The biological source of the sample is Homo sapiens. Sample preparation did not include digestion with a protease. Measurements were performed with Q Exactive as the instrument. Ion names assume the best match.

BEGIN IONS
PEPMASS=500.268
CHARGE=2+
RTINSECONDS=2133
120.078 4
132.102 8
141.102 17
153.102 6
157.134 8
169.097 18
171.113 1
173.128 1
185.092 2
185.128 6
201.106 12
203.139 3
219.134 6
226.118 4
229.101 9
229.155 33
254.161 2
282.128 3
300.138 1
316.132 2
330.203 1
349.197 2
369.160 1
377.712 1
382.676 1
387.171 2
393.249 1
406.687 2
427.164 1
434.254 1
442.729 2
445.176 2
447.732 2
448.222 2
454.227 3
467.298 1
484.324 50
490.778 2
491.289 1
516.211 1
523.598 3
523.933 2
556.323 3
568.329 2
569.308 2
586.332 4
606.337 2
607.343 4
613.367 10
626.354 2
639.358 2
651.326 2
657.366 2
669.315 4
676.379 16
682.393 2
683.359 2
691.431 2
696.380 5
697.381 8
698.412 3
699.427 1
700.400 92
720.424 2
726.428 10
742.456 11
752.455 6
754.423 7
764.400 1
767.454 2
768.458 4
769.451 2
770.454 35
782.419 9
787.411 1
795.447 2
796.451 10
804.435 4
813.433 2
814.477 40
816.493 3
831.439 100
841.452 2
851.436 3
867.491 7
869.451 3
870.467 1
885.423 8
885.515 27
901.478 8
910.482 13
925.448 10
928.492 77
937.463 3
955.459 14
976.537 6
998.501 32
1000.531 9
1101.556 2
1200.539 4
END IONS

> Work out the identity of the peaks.
y1 +L at 132.102, y4 +PRV at 484.324, y5 +E at 613.367, y6 +S at 700.400, y7 +M at 831.439, y8 +P at 928.492, b2 +AP at 169.097, b3 +M at 300.138, b4 +S at 387.171, b5 +E at 516.211, y4-17 at 467.298, y6-18 at 682.393, y7-18 at 813.433, y8-18 at 910.482, b3-18 at 282.128, b4-18 at 369.160, a2 at 141.102, internal PM-28 at 201.106, internal PM at 229.101, internal PR at 254.161, internal PMS at 316.132, internal PMSE at 445.176

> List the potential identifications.
1. APMSEPRVL (high, 99%)

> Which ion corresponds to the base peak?
The ion at m/z 831.439 is y7, corresponding to the last 7 residues (MSEPRVL), charge 1+.

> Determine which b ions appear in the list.
b2, b3, b4 and b5.

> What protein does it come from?
Kelch-like protein 26 (KLHL26, Q53HC5), residues 492 to 500.

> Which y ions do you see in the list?
y1, y4, y5, y6, y7 and y8.